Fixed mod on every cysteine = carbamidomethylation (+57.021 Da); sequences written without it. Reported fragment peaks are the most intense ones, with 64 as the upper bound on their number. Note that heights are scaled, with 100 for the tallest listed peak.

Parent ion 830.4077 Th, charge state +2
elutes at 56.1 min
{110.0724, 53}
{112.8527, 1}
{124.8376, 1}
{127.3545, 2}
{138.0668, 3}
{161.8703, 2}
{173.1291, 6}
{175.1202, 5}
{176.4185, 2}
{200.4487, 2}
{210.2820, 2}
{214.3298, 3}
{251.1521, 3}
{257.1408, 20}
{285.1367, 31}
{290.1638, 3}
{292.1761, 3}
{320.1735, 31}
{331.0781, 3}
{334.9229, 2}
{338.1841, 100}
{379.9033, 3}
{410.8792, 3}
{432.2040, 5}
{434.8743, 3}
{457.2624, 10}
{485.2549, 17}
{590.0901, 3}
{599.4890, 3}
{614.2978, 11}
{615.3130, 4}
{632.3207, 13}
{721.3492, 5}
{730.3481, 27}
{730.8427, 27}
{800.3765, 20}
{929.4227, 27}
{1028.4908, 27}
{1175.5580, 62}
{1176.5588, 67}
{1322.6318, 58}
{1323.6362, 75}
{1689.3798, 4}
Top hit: SLHFFVEWFEYR
Est. probability: 0.99
Elemental formula: C83H106N18O19; Calculated mass: 1658.7882 Da; Cleavages seen: 9 of 11; From protein: Centromere protein P (CENPP, Q6IPU0); Protein positions: 169-180; Species: Homo sapiens; Measured neutral mass: 1658.801 Da; Residues whose order the peaks leave open: S1-L2, F9-E10
Annotation: 338.1841 = b3, 1323.6362 = b10 iso1, 1176.5588 = y8 iso1, 1175.5580 = y8, 1322.6318 = b10, 110.0724 = imm H, 285.1367 = internal HF, 320.1735 = b3-H2O, 730.3481 = y10++, 1028.4908 = y7, 929.4227 = y6, 257.1408 = internal HF-CO, 800.3765 = y5, 485.2549 = b4, 632.3207 = b5, 614.2978 = y4, 457.2624 = a4, 173.1291 = a2, 721.3492 = y10-H2O++, 432.2040 = internal HFF, 175.1202 = y1, 251.1521 = internal LH

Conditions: Origin (species): Homo sapiens. Cleaved with trypsin. Fragmentation: HCD.